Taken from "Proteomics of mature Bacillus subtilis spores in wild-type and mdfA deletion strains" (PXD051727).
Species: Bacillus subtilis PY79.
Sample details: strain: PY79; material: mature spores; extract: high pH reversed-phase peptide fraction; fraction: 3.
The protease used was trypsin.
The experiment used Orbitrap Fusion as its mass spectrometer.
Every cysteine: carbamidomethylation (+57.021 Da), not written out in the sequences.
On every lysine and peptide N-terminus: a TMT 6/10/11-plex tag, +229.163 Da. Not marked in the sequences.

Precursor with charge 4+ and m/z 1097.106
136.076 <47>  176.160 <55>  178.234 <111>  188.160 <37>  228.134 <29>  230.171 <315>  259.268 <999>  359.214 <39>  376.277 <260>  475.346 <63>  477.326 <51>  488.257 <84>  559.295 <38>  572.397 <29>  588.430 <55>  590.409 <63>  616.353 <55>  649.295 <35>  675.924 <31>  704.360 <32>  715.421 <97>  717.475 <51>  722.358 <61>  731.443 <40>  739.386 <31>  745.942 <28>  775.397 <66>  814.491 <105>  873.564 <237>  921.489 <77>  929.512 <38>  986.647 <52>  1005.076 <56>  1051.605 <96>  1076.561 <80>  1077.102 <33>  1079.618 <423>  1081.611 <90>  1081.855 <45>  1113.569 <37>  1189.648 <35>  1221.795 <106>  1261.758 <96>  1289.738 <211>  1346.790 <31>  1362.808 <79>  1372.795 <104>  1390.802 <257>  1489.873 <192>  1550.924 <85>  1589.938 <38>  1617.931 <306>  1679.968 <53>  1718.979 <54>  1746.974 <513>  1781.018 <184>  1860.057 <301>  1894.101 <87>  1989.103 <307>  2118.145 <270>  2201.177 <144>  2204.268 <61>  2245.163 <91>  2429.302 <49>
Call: EEAYKPLTVQELEEM[Oxidation]LNITEAEEFKELVK (99%)
PTMs: oxidation on M15 | Measured neutral mass: 4384.395 Da | Residues whose order the peaks leave open: P6-T8, M15-N17, A21-E22, F24-K25
Peak labels:
376.277,y1
475.346,y2
588.430,y3
717.475,y4
1221.795,y6
675.924,y7^2+
1550.924,y9
1679.968,y10
1781.018,y11
1894.101,y12
359.214,b1
488.257,b2
559.295,b3
722.358,b4
1079.618,b5
1390.802,b8
1489.873,b9
1617.931,b10
1746.974,b11
1860.057,b12
1989.103,b13
2118.145,b14
731.443,y8-H2O^2+
2204.268,y15-CH4SO
1372.795,b8-H2O
2201.177,b15-CH4SO
1362.808,a8
1589.938,a10
1718.979,a11
228.134,int VQ
136.076,imm(Y)
230.171,tag ion